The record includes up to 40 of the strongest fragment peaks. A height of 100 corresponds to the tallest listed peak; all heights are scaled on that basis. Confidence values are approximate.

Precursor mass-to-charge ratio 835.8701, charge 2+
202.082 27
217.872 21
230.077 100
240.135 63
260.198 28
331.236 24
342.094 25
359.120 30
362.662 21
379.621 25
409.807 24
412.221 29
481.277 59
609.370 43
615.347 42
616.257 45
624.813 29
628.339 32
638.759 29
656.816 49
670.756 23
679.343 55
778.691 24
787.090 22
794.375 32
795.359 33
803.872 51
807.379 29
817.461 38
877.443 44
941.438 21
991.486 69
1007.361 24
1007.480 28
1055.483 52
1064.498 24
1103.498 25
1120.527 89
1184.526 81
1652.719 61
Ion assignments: 202.082 a2, 230.077 b2, 260.198 y2, 331.236 y3, 342.094 b3-NH3, 359.120 b3, 615.347 y6-CH4SO, 616.257 b5, 624.813 y11-CH4SO 2+, 656.816 y11 2+, 670.756 b11 2+, 679.343 y6, 794.375 y7, 803.872 parent-CH4SO 2+, 877.443 y8-CH4SO, 941.438 y8, 991.486 y9-CH4SO, 1055.483 y9, 1120.527 y10-CH4SO, 1184.526 y10
Likeliest peptide: DNEKENFDSNM[Oxidation]AIK
Reliability: 0.99
Alternatives: none found
Mods: oxidation on M11 | Chemical formula: C68H107N19O28S | Calculated monoisotopic mass: 1669.7254 Da | Explained intensity: 58% | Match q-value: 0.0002 | Species: Saccharomyces cerevisiae

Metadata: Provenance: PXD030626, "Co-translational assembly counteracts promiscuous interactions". This one is from Saccharomyces cerevisiae. Digestion: trypsin. The instrument used was Orbitrap Fusion Lumos. Note that fragments of known charge are reported as if singly charged.